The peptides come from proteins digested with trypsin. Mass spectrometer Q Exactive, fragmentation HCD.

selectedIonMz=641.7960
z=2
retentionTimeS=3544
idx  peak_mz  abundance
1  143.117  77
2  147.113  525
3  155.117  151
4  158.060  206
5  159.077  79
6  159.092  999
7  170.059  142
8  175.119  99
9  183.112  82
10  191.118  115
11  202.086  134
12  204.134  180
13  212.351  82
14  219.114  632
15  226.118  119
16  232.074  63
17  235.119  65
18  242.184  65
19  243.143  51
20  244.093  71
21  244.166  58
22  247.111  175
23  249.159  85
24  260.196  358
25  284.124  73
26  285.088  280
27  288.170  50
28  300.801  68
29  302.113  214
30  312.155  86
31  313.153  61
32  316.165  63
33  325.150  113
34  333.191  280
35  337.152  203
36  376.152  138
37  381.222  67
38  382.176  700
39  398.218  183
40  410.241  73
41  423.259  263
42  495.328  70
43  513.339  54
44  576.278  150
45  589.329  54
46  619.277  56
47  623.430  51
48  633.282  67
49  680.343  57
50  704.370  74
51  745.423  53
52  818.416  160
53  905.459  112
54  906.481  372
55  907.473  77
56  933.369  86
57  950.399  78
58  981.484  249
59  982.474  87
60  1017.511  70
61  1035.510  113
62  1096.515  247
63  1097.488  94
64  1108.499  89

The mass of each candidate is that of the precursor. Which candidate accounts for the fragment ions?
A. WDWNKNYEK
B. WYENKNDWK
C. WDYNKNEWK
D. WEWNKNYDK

C

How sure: 99%
Annotated peaks: 147.113 is y(1) | 159.092 is Imm-W | 302.113 is b(2) | 316.165 is y(2)-NH3 | 333.191 is y(2) | 576.278 is y(4) | 633.282 is parent-NH3(2+) | 704.370 is y(5) | 818.416 is y(6) | 933.369 is b(7)-NH3 | 950.399 is b(7) | 981.484 is y(7) | 1096.515 is y(8)